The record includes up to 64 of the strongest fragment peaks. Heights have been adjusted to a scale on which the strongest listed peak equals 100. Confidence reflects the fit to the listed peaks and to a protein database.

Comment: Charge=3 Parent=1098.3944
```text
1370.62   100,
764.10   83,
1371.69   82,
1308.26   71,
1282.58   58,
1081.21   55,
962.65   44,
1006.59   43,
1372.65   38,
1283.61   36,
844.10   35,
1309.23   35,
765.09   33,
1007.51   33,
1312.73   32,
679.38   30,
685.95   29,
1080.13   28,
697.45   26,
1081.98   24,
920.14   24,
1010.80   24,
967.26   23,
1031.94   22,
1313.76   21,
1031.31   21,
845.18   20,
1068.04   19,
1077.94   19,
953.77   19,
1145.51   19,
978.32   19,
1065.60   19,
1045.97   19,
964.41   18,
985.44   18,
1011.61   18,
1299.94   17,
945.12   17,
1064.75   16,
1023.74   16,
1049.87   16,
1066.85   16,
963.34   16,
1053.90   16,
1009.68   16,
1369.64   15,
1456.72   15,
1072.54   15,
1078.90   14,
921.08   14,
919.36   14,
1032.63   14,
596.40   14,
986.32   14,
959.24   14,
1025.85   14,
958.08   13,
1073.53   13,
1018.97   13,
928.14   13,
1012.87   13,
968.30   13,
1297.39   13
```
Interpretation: TTC[Carbamidomethyl]C[Carbamidomethyl]RPSC[Carbamidomethyl]C[Carbamidomethyl]VSSC[Trioxidation]C[Carbamidomethyl]RPQC[Carbamidomethyl]C[Carbamidomethyl]QTTC[Carbamidomethyl]C[Carbamidomethyl]R (0.85); alternatively something else (0.15)
Modified residues: carbamidomethylation on C3, carbamidomethylation on C4, carbamidomethylation on C8, carbamidomethylation on C9, trioxidation on C13, carbamidomethylation on C14, carbamidomethylation on C18, carbamidomethylation on C19, carbamidomethylation on C23 and carbamidomethylation on C24
Calculated monoisotopic mass: 3292.1616 Da
Precursor error: -0.1 ppm
Share of listed intensity explained: 45%
Protein match: Keratin-associated protein 4-4 (KRTAP4-4, Q9BYR3)
Measured neutral mass: 3292.161 Da
Residues the ladder does not order: C3-R5, P6-V10, P16-Q17, C19-Q20, T22-R25
Annotation: 596.40 (y4) | 697.45 (y5 +T) | 985.44 (y7 +C[Carbamidomethyl]Q) | 1145.51 (y8 +C[Carbamidomethyl]) | 1370.62 (y10 +PQ) | 764.10 (y11++ +R) | 844.10 (y12++ +C[Carbamidomethyl]) | 919.36 (y13++ +C[Trioxidation]) | 1006.59 (y15++ +SS) | 1308.26 (y20++) | 1031.31 (y23+++ +C[Carbamidomethyl]C[Carbamidomethyl]R) | 679.38 (b5) | 1282.58 (b10) | 1369.64 (b11 +S) | 1456.72 (b12 +S) | 962.65 (b15++ +C[Trioxidation]C[Carbamidomethyl]R) | 986.32 (y7 iso1) | 1283.61 (b10 iso1) | 1371.69 (y10 iso1)

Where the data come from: The sample analysed here came from Homo sapiens. HEK293T nuclear extracts, Strep-Tactin pull-down of Strep-tagII-ATAD5, desthiobiotin elution, SDS-PAGE, in-gel trypsin digestion; EASY-nLC 1200 with PepMap C18 column, Orbitrap Fusion Lumos MS/MS. Sample conditions: strain: HEK293T; material: nuclear extract; extract: Strep-Tactin pull-down. Protease: trypsin. The peptide ions were fragmented by CID; the mass spectrometer was Orbitrap Fusion Lumos. MS2 resolution: low (0.5 m/z tolerance).